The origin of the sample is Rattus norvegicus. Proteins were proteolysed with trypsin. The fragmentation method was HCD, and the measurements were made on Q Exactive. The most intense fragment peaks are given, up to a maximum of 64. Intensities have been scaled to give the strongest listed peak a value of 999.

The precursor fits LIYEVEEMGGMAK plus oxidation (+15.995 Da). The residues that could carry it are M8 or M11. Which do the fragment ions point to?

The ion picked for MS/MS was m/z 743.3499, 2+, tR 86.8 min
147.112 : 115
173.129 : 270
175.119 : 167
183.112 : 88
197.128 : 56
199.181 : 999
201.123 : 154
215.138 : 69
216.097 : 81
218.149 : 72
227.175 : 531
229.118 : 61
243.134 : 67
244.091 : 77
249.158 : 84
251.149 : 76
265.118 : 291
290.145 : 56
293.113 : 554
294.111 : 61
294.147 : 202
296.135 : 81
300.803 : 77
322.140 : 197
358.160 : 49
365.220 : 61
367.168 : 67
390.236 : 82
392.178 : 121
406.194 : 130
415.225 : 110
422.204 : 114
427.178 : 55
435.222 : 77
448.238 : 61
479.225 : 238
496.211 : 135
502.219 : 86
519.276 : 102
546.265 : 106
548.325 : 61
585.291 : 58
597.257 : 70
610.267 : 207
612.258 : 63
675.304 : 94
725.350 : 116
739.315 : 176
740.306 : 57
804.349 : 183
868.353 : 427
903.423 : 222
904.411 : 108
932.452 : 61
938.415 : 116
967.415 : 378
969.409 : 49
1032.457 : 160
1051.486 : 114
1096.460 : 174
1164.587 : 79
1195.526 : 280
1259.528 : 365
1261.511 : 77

Fits M11, not M8: y4 at 422.204 and y5 at 479.225. Localized to M11: LIYEVEEMGGM[Oxidation]AK.

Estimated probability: 0.99
Peak labels:
147.112	y1
218.149	y2
422.204	y4
479.225	y5
610.267	y6
739.315	y7
868.353	y8
967.415	y9
1096.460	y10
1259.528	y11
227.175	b2
390.236	b3
519.276	b4
201.123	y2-NH3
415.225	y5-CH4SO
546.265	y6-CH4SO
804.349	y8-CH4SO
903.423	y9-CH4SO
1032.457	y10-CH4SO
1195.526	y11-CH4SO
199.181	a2
229.118	internal EV
265.118	internal YE-CO
293.113	internal YE
358.160	internal EVE
392.178	internal YEV
406.194	internal IYE